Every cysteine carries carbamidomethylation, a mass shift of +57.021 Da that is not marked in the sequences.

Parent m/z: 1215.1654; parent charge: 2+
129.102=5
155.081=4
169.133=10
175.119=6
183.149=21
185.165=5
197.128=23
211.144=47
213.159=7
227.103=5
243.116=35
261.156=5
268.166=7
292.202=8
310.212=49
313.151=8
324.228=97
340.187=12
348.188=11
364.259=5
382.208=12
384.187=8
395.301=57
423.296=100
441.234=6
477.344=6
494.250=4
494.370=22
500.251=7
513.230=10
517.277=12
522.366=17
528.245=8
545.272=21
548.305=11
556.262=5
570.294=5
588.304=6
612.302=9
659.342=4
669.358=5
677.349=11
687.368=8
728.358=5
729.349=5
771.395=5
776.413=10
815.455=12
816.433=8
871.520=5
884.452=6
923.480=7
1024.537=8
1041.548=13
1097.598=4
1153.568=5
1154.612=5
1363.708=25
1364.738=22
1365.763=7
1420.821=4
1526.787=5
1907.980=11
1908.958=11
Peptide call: VPLLVPGLNYPLETFVESLSNK 0.99
Modified residues: none
Formula: C114H181N25O33
Matched intensity: 63%
Stretches of unproven order: V1-P2, P6-N9, P11-L12, S18-L19, N21-K22
Peak identities:
129.102=5 "y1-H2O+"
155.081=4 "?"
169.133=10 "a2+"
175.119=6 "?"
183.149=21 "?"
185.165=5 "?"
197.128=23 "b2+"
211.144=47 "?"
213.159=7 "?"
227.103=5 "?"
243.116=35 "?"
261.156=5 "y2+"
268.166=7 "int PGL"
292.202=8 "b3-H2O+"
310.212=49 "b3+"
313.151=8 "?"
324.228=97 "int PLL"
340.187=12 "int PLE"
348.188=11 "y3+"
364.259=5 "?"
382.208=12 "int PGLN"
384.187=8 "?"
395.301=57 "a4+"
423.296=100 "b4+"
441.234=6 "int PLET"
477.344=6 "?"
494.250=4 "?"
494.370=22 "a5+"
500.251=7 "?"
513.230=10 "?"
517.277=12 "?"
522.366=17 "b5+"
528.245=8 "?"
545.272=21 "int PGLNY"
548.305=11 "y5+"
556.262=5 "?"
570.294=5 "?"
588.304=6 "int PLETF"
612.302=9 "?"
659.342=4 "y6-H2O+"
669.358=5 "?"
677.349=11 "y6+"
687.368=8 "int PLETFV"
728.358=5 "?"
729.349=5 "?"
771.395=5 "?"
776.413=10 "y7+"
815.455=12 "?"
816.433=8 "?"
871.520=5 "?"
884.452=6 "?"
923.480=7 "y8+"
1024.537=8 "y9+"
1041.548=13 "?"
1097.598=4 "?"
1153.568=5 "y10+"
1154.612=5 "?"
1363.708=25 "y12+"
1364.738=22 "?"
1365.763=7 "?"
1420.821=4 "?"
1526.787=5 "y13+"
1907.980=11 "y17+"
1908.958=11 "?"

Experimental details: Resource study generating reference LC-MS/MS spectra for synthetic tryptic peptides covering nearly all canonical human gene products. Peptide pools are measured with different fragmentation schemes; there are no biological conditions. The fragmentation method was HCD. These are synthetic peptides, not a digest.